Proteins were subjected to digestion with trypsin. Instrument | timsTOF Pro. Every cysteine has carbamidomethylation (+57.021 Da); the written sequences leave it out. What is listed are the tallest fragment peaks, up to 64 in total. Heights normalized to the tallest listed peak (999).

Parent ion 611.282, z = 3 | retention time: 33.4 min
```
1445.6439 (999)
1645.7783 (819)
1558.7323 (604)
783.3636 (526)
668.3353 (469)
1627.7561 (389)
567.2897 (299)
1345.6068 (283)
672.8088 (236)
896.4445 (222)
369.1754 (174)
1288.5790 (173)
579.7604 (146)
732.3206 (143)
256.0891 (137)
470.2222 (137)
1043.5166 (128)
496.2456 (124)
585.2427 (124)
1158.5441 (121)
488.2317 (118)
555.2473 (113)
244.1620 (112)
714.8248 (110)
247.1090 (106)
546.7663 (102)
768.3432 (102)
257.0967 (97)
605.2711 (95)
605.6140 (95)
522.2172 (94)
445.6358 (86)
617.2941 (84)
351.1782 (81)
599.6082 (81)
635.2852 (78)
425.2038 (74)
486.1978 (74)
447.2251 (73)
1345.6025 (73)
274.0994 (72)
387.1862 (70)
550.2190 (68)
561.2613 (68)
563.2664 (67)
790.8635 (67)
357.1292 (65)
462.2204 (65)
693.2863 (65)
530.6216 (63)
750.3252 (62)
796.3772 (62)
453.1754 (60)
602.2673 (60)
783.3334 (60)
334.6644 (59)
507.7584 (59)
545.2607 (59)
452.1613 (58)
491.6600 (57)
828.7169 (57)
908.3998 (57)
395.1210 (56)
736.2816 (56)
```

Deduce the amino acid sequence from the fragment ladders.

Precursor neutral mass is 1830.824 Da (m/z 611.282, charge state 3+).

y-ion ladder, read starting at the C-terminus, from H2O plus a proton (19.018):
y2 244.1620: +225.1442 = possibly K + P
y4 496.2456: +252.0836 = possibly D + H
y5 567.2897: +71.0441 = A
y6 668.3353: +101.0456 = T
y7 783.3636: +115.0283 = D
y8 896.4445: +113.0809 = L/I
y9 1043.5166: +147.0721 = F
y10 1158.5441: +115.0275 = D
y? 1445.6439: +287.0998 = a gap (residues unknown)
y? 1558.7323: +113.0884 = L/I
y? 1645.7783: +87.0460 = S
Remainder from the last y ion to MH+: 186.05 = possibly A + D, or E + G

b series, N-terminal end first, starting from the mass of a proton (1.007):
b? 274.0994: +273.0921 = possibly S + W
b? 387.1862: +113.0868 = L/I
b? 488.2317: +101.0455 = T
b? 545.2607: +57.0290 = G

Across the two ladders, b 545.2607 to the complement of y 1158.5441: 129.03 = E

Sequence with mass gaps: <186.05>SLTGEDFLDTA<252.0836><225.1442>. L stands for leucine or isoleucine, which have the same mass.

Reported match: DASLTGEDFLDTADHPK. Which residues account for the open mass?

Gap 186.05 -> DA (186.064)
Gap 252.0836 -> DH (252.086)
Gap 225.1442 -> PK (225.148)
Total: 1830.827 Da calculated, 1830.824 Da from the precursor.

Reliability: 99%
Fragment ions: 244.1620 -> y2+; 256.0891 -> b3-H2O+; 274.0994 -> b3+; 369.1754 -> b4-H2O+; 387.1862 -> b4+; 470.2222 -> b5-H2O+; 488.2317 -> b5+; 496.2456 -> y4+; 545.2607 -> b6+; 567.2897 -> y5+; 605.2711 -> precursor-H2O+++; 605.6140 -> precursor-NH3+++; 635.2852 -> y11-H2O++; 668.3353 -> y6+; 672.8088 -> y12++; 714.8248 -> y13-NH3++; 783.3636 -> y7+; 896.4445 -> y8+; 1043.5166 -> y9+; 1158.5441 -> y10+; 1445.6439 -> y13+; 1558.7323 -> y14+; 1627.7561 -> y15-H2O+; 1645.7783 -> y15+